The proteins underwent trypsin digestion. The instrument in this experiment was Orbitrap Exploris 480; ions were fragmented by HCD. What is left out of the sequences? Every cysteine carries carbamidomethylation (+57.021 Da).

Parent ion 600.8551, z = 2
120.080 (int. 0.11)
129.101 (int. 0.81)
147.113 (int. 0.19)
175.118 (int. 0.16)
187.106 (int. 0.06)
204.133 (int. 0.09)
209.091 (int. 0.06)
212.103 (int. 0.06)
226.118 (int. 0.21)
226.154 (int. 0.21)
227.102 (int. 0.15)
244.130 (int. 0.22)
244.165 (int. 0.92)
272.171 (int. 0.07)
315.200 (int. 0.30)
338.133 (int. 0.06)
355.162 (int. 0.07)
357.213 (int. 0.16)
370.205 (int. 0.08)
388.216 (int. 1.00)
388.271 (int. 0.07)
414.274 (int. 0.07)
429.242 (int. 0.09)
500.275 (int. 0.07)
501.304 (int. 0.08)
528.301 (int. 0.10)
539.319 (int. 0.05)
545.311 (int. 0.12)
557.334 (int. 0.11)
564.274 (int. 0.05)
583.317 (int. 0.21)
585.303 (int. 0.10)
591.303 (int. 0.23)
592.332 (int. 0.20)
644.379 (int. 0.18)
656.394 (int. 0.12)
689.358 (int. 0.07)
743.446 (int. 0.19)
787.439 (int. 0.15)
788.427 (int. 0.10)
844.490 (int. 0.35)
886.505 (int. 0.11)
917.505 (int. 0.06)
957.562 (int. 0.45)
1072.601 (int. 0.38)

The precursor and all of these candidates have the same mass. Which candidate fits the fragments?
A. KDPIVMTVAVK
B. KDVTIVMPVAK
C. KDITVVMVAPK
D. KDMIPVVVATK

C

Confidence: high
Fragment matches: 129.101: y1-H2O, 147.113: y1, 226.118: b2-H2O, 226.154: y2-H2O, 227.102: b2-NH3, 244.130: b2, 244.165: y2, 315.200: y3, 357.213: b3, 414.274: y4, 528.301: y10-NH3^2, 539.319: b5-H2O, 545.311: y5, 557.334: b5, 592.332: parent-NH3^2, 644.379: y6, 656.394: b6, 743.446: y7, 787.439: b7, 844.490: y8, 886.505: b8, 1072.601: y10